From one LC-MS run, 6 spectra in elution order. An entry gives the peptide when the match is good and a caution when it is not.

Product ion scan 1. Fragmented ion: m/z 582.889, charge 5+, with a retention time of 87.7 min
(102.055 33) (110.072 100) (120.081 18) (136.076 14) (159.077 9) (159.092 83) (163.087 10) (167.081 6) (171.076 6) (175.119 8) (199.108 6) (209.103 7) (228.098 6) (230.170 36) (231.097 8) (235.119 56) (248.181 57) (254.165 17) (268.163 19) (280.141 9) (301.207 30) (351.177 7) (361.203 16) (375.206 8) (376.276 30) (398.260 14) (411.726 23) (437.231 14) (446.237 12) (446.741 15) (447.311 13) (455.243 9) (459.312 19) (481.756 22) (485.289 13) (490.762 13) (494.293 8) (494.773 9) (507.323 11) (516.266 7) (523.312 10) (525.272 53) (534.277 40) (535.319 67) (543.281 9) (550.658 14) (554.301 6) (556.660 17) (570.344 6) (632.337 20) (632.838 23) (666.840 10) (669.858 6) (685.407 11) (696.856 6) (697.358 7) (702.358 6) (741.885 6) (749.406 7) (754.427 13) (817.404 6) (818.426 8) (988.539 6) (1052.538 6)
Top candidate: [TMT6plex]-APHWTSAS[Phospho]LTEAAAHPHSPEM[Oxidation]K[TMT6plex]
Confidence in the match: 30%
Other possibilities: [TMT6plex]-APHWTS[Phospho]ASLTEAAAHPHSPEM[Oxidation]K[TMT6plex] (25%); [TMT6plex]-APHWTSASLTEAAAHPHS[Phospho]PEM[Oxidation]K[TMT6plex] (25%); [TMT6plex]-APHWTSASLT[Phospho]EAAAHPHSPEM[Oxidation]K[TMT6plex] (20%)
Species: Mus musculus
Peak annotations (first sequence):
(102.055 33)(E immonium) (110.072 100)(H immonium) (120.081 18)(none) (136.076 14)(none) (159.077 9)(internal-SA) (159.092 83)(W immonium) (163.087 10)(none) (167.081 6)(none) (171.076 6)(none) (175.119 8)(none) (199.108 6)(none) (209.103 7)(internal-AH) (228.098 6)(none) (230.170 36)(intact tag) (231.097 8)(internal-TE) (235.119 56)(internal-PH) (248.181 57)(none) (254.165 17)(none) (268.163 19)(b3++) (280.141 9)(internal-AAH) (301.207 30)(b1) (351.177 7)(internal-AAAH) (361.203 16)(b4++) (375.206 8)(y4++) (376.276 30)(y1) (398.260 14)(b2) (411.726 23)(b5++) (437.231 14)(none) (446.237 12)(b6-H2O++) (446.741 15)(none) (447.311 13)(none) (455.243 9)(b6++) (459.312 19)(y2-CH4SO) (481.756 22)(b7-H2O++) (485.289 13)(none) (490.762 13)(b7++) (494.293 8)(none) (494.773 9)(none) (507.323 11)(a3) (516.266 7)(none) (523.312 10)(y2) (525.272 53)(b8-H3PO4++) (534.277 40)(none) (535.319 67)(b3) (543.281 9)(none) (550.658 14)(none) (554.301 6)(none) (556.660 17)(none) (570.344 6)(none) (632.337 20)(b10-H3PO4++) (632.838 23)(b10-H3PO4++ isotope) (666.840 10)(none) (669.858 6)(none) (685.407 11)(y4-CH4SO) (696.856 6)(b11-H3PO4++) (697.358 7)(b11-H3PO4++ isotope) (702.358 6)(none) (741.885 6)(none) (749.406 7)(y4) (754.427 13)(none) (817.404 6)(none) (818.426 8)(y5-H2O) (988.539 6)(none) (1052.538 6)(y7-H2O)

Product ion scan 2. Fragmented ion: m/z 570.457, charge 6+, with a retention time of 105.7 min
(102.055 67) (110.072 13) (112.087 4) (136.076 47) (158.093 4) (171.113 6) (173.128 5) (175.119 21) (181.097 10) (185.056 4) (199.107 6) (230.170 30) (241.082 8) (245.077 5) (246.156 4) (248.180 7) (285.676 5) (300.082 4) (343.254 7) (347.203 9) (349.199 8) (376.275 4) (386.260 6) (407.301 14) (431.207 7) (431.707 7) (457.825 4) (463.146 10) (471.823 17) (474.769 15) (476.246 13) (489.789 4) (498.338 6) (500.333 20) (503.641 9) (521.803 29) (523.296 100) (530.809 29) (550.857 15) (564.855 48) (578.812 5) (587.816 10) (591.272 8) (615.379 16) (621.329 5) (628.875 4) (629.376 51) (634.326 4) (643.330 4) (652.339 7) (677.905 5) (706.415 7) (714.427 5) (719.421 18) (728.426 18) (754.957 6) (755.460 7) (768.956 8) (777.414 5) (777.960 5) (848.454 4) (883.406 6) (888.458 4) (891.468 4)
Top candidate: [TMT6plex]-LLK[TMT6plex]EGEEPTVYS[Phospho]DDEEPK[TMT6plex]DETAR
Confidence in the match: 55%
Other possibilities: [TMT6plex]-LLK[TMT6plex]EGEEPTVY[Phospho]SDDEEPK[TMT6plex]DETAR (45%)
Species: Mus musculus
Peak annotations (first sequence):
(102.055 67)(E immonium) (110.072 13)(none) (112.087 4)(R-NH3 immonium) (136.076 47)(Y immonium) (158.093 4)(y1-NH3) (171.113 6)(internal-PT-CO) (173.128 5)(none) (175.119 21)(y1) (181.097 10)(internal-PT-H2O) (185.056 4)(none) (199.107 6)(internal-PT) (230.170 30)(intact tag) (241.082 8)(none) (245.077 5)(internal-DE) (246.156 4)(y2) (248.180 7)(none) (285.676 5)(none) (300.082 4)(none) (343.254 7)(b1) (347.203 9)(y3) (349.199 8)(y7+++) (376.275 4)(none) (386.260 6)(none) (407.301 14)(b3++) (431.207 7)(none) (431.707 7)(none) (457.825 4)(none) (463.146 10)(none) (471.823 17)(b4++) (474.769 15)(y6++) (476.246 13)(y4) (489.789 4)(none) (498.338 6)(none) (500.333 20)(b5++) (503.641 9)(none) (521.803 29)(none) (523.296 100)(y7++) (530.809 29)(none) (550.857 15)(none) (564.855 48)(b6++) (578.812 5)(y8-H2O++) (587.816 10)(y8++) (591.272 8)(y5) (615.379 16)(none) (621.329 5)(none) (628.875 4)(none) (629.376 51)(b7++) (634.326 4)(none) (643.330 4)(y9-H2O++) (652.339 7)(y9++) (677.905 5)(b8++) (706.415 7)(none) (714.427 5)(none) (719.421 18)(b9-H2O++) (728.426 18)(b9++) (754.957 6)(none) (755.460 7)(none) (768.956 8)(b10-H2O++) (777.414 5)(none) (777.960 5)(b10++) (848.454 4)(none) (883.406 6)(y13-H3PO4++) (888.458 4)(none) (891.468 4)(none)

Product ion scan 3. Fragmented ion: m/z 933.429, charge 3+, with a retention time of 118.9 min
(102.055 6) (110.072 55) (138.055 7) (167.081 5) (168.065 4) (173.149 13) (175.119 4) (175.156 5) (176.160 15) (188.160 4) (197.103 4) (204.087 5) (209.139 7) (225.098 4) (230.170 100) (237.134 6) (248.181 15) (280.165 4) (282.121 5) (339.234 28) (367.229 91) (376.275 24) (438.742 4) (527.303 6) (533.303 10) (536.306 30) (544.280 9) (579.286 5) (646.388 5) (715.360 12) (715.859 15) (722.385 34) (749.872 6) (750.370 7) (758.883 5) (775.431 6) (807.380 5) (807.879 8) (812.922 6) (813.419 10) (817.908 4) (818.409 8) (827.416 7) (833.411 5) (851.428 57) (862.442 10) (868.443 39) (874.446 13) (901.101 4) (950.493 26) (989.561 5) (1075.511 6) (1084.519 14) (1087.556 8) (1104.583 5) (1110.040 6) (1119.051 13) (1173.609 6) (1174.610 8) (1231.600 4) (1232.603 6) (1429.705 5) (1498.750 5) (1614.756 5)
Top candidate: [TMT6plex]-HPS[Phospho]IETLDS[Phospho]PTGSHVEWC[Carbamidomethyl]K[TMT6plex]
Confidence in the match: 85%
Other possibilities: [TMT6plex]-HPSIET[Phospho]LDS[Phospho]PTGSHVEWC[Carbamidomethyl]K[TMT6plex] (15%)
Elemental formula: C110[13C]8H184N28[15N]2O42P2S | Monoisotopic mass: 2797.2589 Da | Cleavages seen: 9 of 18 | Species: Mus musculus
Peak annotations (first sequence):
(102.055 6)(E immonium) (110.072 55)(H immonium) (138.055 7)(none) (167.081 5)(none) (168.065 4)(none) (173.149 13)(none) (175.119 4)(none) (175.156 5)(none) (176.160 15)(none) (188.160 4)(none) (197.103 4)(internal-SH-CO) (204.087 5)(none) (209.139 7)(internal-HV-CO) (225.098 4)(internal-SH) (230.170 100)(intact tag) (237.134 6)(internal-HV) (248.181 15)(none) (280.165 4)(none) (282.121 5)(internal-GSH) (339.234 28)(a1) (367.229 91)(b1) (376.275 24)(y1) (438.742 4)(b6-H3PO4++) (527.303 6)(none) (533.303 10)(b3-H3PO4) (536.306 30)(y2) (544.280 9)(b7++) (579.286 5)(y7-NH3++) (646.388 5)(b4-H3PO4) (715.360 12)(y10++) (715.859 15)(y10++ isotope) (722.385 34)(y3) (749.872 6)(y11-H3PO4++) (750.370 7)(y11-H3PO4++ isotope) (758.883 5)(none) (775.431 6)(b5-H3PO4) (807.380 5)(b13-H3PO4++) (807.879 8)(b13-H3PO4++ isotope) (812.922 6)(none) (813.419 10)(none) (817.908 4)(none) (818.409 8)(none) (827.416 7)(none) (833.411 5)(y4-H2O) (851.428 57)(y4) (862.442 10)(none) (868.443 39)(none) (874.446 13)(none) (901.101 4)(none) (950.493 26)(y5) (989.561 5)(b7-H3PO4) (1075.511 6)(y16-H2O++) (1084.519 14)(none) (1087.556 8)(b7) (1104.583 5)(b8-H3PO4) (1110.040 6)(none) (1119.051 13)(none) (1173.609 6)(none) (1174.610 8)(none) (1231.600 4)(y8) (1232.603 6)(none) (1429.705 5)(y10) (1498.750 5)(y11-H3PO4) (1614.756 5)(none)

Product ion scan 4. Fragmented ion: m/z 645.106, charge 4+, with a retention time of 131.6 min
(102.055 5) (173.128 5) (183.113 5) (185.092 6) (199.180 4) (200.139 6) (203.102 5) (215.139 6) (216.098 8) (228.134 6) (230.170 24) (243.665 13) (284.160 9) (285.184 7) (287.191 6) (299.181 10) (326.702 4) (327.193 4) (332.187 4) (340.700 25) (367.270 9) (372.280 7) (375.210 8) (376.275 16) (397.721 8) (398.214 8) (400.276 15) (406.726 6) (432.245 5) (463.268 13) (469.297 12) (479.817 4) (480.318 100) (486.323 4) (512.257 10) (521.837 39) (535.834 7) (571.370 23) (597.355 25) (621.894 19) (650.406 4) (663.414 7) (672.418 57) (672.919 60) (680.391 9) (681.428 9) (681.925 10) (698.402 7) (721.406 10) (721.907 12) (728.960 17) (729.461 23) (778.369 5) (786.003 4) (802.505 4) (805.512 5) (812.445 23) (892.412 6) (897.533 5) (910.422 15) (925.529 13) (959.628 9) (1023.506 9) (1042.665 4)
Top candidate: [TMT6plex]-GIS[Phospho]QTNLITTVT[Phospho]PEK[TMT6plex]K[TMT6plex]
Confidence in the match: 99%
Elemental formula: C99[13C]12H194N23[15N]3O38P2 | Monoisotopic mass: 2576.3836 Da | Cleavages seen: 8 of 15
Peak annotations:
(102.055 5)(E immonium) (173.128 5)(none) (183.113 5)(none) (185.092 6)(internal-TT-H2O) (199.180 4)(none) (200.139 6)(internal-NL-CO) (203.102 5)(internal-TT) (215.139 6)(internal-IT) (216.098 8)(internal-TN) (228.134 6)(internal-NL) (230.170 24)(intact tag) (243.665 13)(none) (284.160 9)(none) (285.184 7)(none) (287.191 6)(b1) (299.181 10)(none) (326.702 4)(none) (327.193 4)(none) (332.187 4)(none) (340.700 25)(none) (367.270 9)(y2++) (372.280 7)(a2) (375.210 8)(none) (376.275 16)(y1) (397.721 8)(none) (398.214 8)(none) (400.276 15)(b2) (406.726 6)(none) (432.245 5)(none) (463.268 13)(none) (469.297 12)(b3-H3PO4) (479.817 4)(none) (480.318 100)(y4++) (486.323 4)(none) (512.257 10)(none) (521.837 39)(y5-H3PO4++) (535.834 7)(none) (571.370 23)(y6-H3PO4++) (597.355 25)(b4-H3PO4) (621.894 19)(y7-H3PO4++) (650.406 4)(none) (663.414 7)(none) (672.418 57)(y8-H3PO4++) (672.919 60)(y8-H3PO4++ isotope) (680.391 9)(none) (681.428 9)(none) (681.925 10)(none) (698.402 7)(b5-H3PO4) (721.406 10)(y8++) (721.907 12)(y8++ isotope) (728.960 17)(y9-H3PO4++) (729.461 23)(y9-H3PO4++ isotope) (778.369 5)(b5-H2O) (786.003 4)(none) (802.505 4)(none) (805.512 5)(none) (812.445 23)(b6-H3PO4) (892.412 6)(b6-H2O) (897.533 5)(none) (910.422 15)(b6) (925.529 13)(b7-H3PO4) (959.628 9)(y4) (1023.506 9)(b7) (1042.665 4)(y5-H3PO4)

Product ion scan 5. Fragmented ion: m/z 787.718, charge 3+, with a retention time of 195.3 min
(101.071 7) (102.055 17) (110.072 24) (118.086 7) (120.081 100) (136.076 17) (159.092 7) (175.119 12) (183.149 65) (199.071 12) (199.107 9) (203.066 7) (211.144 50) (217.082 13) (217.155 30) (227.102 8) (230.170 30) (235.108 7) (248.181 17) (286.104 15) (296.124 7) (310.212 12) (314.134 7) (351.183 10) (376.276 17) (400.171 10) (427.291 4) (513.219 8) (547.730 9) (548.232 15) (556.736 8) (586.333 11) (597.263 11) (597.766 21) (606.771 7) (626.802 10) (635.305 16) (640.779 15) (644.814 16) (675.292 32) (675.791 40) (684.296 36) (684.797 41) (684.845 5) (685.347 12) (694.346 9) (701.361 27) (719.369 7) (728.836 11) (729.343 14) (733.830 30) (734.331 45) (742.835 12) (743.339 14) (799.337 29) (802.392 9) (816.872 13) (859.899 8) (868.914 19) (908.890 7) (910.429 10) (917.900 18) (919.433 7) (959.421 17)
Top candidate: [TMT6plex]-RMS[Phospho]DPESVSSVFSDTPIVV
Confidence in the match: 98%
Elemental formula: C96[13C]4H163N23[15N]O37PS | Monoisotopic mass: 2360.1174 Da | Cleavages seen: 7 of 18 | Species: Mus musculus
Peak annotations:
(101.071 7)(none) (102.055 17)(E immonium) (110.072 24)(none) (118.086 7)(y1) (120.081 100)(F immonium) (136.076 17)(none) (159.092 7)(none) (175.119 12)(none) (183.149 65)(internal-PI-CO) (199.071 12)(internal-ES-H2O) (199.107 9)(internal-TP) (203.066 7)(internal-SD) (211.144 50)(internal-PI) (217.082 13)(internal-ES) (217.155 30)(y2) (227.102 8)(internal-PE) (230.170 30)(intact tag) (235.108 7)(internal-FS) (248.181 17)(none) (286.104 15)(none) (296.124 7)(internal-PES-H2O) (310.212 12)(internal-PIV) (314.134 7)(internal-PES) (351.183 10)(b4-H3PO4++) (376.276 17)(none) (400.171 10)(b4++) (427.291 4)(y4) (513.219 8)(b6++) (547.730 9)(b7-H2O++) (548.232 15)(none) (556.736 8)(b7++) (586.333 11)(b3-H3PO4) (597.263 11)(b8-H2O++) (597.766 21)(none) (606.771 7)(none) (626.802 10)(none) (635.305 16)(none) (640.779 15)(b9-H2O++) (644.814 16)(none) (675.292 32)(none) (675.791 40)(none) (684.296 36)(b10-H2O++) (684.797 41)(b10-NH3++) (684.845 5)(none) (685.347 12)(none) (694.346 9)(none) (701.361 27)(b4-H3PO4) (719.369 7)(none) (728.836 11)(none) (729.343 14)(none) (733.830 30)(b11-H2O++) (734.331 45)(b11-NH3++) (742.835 12)(b11++) (743.339 14)(b11++ isotope) (799.337 29)(b4) (802.392 9)(none) (816.872 13)(none) (859.899 8)(none) (868.914 19)(none) (908.890 7)(b14-NH3++) (910.429 10)(none) (917.900 18)(none) (919.433 7)(none) (959.421 17)(b15-NH3++)

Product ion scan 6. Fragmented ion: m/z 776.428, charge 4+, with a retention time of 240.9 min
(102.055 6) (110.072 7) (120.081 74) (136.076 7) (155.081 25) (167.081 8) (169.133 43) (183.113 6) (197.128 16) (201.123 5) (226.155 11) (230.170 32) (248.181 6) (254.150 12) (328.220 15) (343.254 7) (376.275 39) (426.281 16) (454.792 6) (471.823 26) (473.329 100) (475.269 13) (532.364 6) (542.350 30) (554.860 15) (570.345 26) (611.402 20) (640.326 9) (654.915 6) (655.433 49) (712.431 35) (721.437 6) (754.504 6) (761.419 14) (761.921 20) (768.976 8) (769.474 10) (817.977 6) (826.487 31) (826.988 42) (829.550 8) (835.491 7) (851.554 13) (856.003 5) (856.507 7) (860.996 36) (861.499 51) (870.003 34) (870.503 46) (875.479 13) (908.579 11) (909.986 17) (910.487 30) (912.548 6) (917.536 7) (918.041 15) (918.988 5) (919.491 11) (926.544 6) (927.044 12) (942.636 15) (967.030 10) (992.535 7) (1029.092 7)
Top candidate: [TMT6plex]-IEK[TMT6plex]LPS[Phospho]ISDLDSIFGPVLS[Phospho]PK[TMT6plex]
Confidence in the match: 99%
Elemental formula: C128[13C]12H233N26[15N]3O44P2 | Monoisotopic mass: 3101.6675 Da | Cleavages seen: 10 of 20 | Species: Mus musculus
Peak annotations:
(102.055 6)(E immonium) (110.072 7)(none) (120.081 74)(F immonium) (136.076 7)(none) (155.081 25)(internal-GP) (167.081 8)(none) (169.133 43)(internal-PV-CO) (183.113 6)(internal-IS-H2O) (197.128 16)(internal-PV) (201.123 5)(internal-IS) (226.155 11)(none) (230.170 32)(intact tag) (248.181 6)(none) (254.150 12)(internal-GPV) (328.220 15)(y4-H3PO4++) (343.254 7)(b1) (376.275 39)(y1) (426.281 16)(y6-H3PO4++) (454.792 6)(y7-H3PO4++) (471.823 26)(b4++) (473.329 100)(y2) (475.269 13)(y6++) (532.364 6)(none) (542.350 30)(y3-H3PO4) (554.860 15)(b6-H3PO4++) (570.345 26)(none) (611.402 20)(b7-H3PO4++) (640.326 9)(y3) (654.915 6)(b8-H3PO4++) (655.433 49)(y4-H3PO4) (712.431 35)(b9-H3PO4++) (721.437 6)(none) (754.504 6)(y5-H3PO4) (761.419 14)(b9++) (761.921 20)(b9++ isotope) (768.976 8)(b10-H3PO4++) (769.474 10)(b10-H3PO4++ isotope) (817.977 6)(none) (826.487 31)(b11-H3PO4++) (826.988 42)(b11-H3PO4++ isotope) (829.550 8)(b3) (835.491 7)(none) (851.554 13)(y6-H3PO4) (856.003 5)(none) (856.507 7)(none) (860.996 36)(none) (861.499 51)(none) (870.003 34)(b12-H3PO4++) (870.503 46)(b12-H3PO4++ isotope) (875.479 13)(b11++) (908.579 11)(y7-H3PO4) (909.986 17)(b12-H2O++) (910.487 30)(b12-H2O++ isotope) (912.548 6)(none) (917.536 7)(none) (918.041 15)(none) (918.988 5)(b12++) (919.491 11)(b12++ isotope) (926.544 6)(b13-H3PO4++) (927.044 12)(b13-H3PO4++ isotope) (942.636 15)(b4) (967.030 10)(none) (992.535 7)(none) (1029.092 7)(none)

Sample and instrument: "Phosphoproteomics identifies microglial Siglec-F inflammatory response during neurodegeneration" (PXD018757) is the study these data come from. Organism: Mus musculus. The sample: method: TMT labelled, phosphopeptide enrichment, LC-MS/MS. Enzyme used for proteolysis: trypsin. Fragmentation by HCD.